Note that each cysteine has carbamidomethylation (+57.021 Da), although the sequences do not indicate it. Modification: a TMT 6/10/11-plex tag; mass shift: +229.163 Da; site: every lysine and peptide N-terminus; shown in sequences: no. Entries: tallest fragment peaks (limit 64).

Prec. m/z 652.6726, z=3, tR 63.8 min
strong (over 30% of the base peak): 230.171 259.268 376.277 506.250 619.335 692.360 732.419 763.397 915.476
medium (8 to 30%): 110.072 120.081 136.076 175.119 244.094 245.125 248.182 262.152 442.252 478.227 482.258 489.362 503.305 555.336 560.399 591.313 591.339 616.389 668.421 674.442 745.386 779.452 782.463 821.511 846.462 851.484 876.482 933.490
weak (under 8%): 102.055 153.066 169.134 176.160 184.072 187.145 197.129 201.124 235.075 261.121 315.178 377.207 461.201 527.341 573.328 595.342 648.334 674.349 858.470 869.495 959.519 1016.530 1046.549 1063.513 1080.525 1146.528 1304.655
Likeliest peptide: M[Oxidation]EILNSM[Oxidation]LATLSESR, 0.99
Elemental formula: C78[13C]4H143N20[15N]O29S2
Theoretical neutral mass: 1954.9907 Da
Precursor mass error: +2.7 ppm
Share of listed intensity explained: 61%
Protein match: Polyribonucleotide nucleotidyltransferase (pnp, P50849)
Position in protein: 532-546
Species: Bacillus subtilis
Precursor neutral mass: 1954.996 Da
Residues whose order the peaks leave open: S12-E13
Peak annotations:
102.055 → imm. E
175.119 → y1
201.124 → int. LS
230.171 → cleaved tag
235.075 → int. SM[Oxidation]
245.125 → y2-NH3
262.152 → y2
377.207 → b1
442.252 → b2-CH4SO
461.201 → y4-NH3
478.227 → y4
506.250 → b2
555.336 → b3-CH4SO
591.313 → y5
591.339 → a3
619.335 → b3
668.421 → b4-CH4SO
674.349 → y6-H2O
692.360 → y6
732.419 → b4
745.386 → y7-H2O
763.397 → y7
782.463 → b5-CH4SO
846.462 → b5
858.470 → y8-H2O
869.495 → b6-CH4SO
876.482 → y8
915.476 → b6-H2O
933.490 → b6
959.519 → y9-CH4SO
1016.530 → b7-CH4SO
1046.549 → y10-CH4SO
1063.513 → b7-NH3
1080.525 → b7

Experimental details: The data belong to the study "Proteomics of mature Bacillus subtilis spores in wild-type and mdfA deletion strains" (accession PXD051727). The sample under study is from Bacillus subtilis PY79. Sample details: strain: PY79; material: mature spores; extract: high pH reversed-phase peptide fraction; fraction: 4. The enzyme used for digestion was trypsin. These spectra were measured on Orbitrap Fusion.